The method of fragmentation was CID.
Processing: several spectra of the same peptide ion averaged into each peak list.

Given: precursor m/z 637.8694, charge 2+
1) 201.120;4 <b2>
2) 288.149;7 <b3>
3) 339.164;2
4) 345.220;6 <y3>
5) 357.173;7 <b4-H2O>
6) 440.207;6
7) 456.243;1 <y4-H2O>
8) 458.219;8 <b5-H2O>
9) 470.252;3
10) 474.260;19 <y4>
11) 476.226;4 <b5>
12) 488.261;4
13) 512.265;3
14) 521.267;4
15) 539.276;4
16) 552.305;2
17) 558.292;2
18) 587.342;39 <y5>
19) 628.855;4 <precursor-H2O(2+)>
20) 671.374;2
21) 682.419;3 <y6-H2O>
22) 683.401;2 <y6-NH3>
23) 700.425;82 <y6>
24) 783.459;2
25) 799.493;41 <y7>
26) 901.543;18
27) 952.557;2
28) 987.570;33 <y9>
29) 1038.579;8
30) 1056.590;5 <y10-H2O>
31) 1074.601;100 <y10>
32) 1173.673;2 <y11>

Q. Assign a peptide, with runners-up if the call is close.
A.
  TVSSTVILEAVR, probability 99%

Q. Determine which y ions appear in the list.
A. y3, y4, y5, y6, y7, y9, y10 and y11.

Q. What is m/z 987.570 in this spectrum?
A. Identity of m/z 987.570: y9 - the last 9 residues (STVILEAVR), charge 1+.